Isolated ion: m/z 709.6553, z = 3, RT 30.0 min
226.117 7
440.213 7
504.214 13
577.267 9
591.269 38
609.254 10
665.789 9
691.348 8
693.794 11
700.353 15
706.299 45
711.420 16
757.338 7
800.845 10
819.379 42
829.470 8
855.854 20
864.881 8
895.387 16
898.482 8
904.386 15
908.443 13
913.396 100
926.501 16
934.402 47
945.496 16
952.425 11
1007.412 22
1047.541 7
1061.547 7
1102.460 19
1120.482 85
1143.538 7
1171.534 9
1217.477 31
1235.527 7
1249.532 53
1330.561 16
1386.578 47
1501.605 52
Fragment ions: 591.27 -> y(5); 706.30 -> y(6); 819.38 -> y(7); 934.40 -> y(8); 1120.48 -> y(9); 1249.53 -> y(10); 1386.58 -> y(11); 693.79 -> y(11)++; 1501.61 -> y(12); 800.85 -> y(13)++; 864.88 -> y(14)++; 913.40 -> y(15)++; 1102.46 -> y(9)-H2O; 855.85 -> y(14)-H2O++; 904.39 -> y(15)-H2O++; 226.12 -> internal-PQ; 440.21 -> internal-PQVD; 577.27 -> internal-PQVDH
Suggested sequence: TSLPQVDHEWDLDSAEER
Match probability: 99%
Monoisotopic mass: 2125.9552 Da
Bonds covered: 11 of 17
Observed mass: 2125.944 Da
Order not shown by the fragments: T1-L3, S14-R18

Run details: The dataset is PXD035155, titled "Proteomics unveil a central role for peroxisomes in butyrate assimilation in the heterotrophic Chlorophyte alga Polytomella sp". Sampled organism(s): Polytomella sp. SAG 198.80. Conditions of this sample: strain: SAG 198.80; material: cells; medium: HAP medium with acetate (1 gC/L); time: exponential growth phase. Enzymatic digestion was performed using trypsin. The instrument was Q Exactive HF.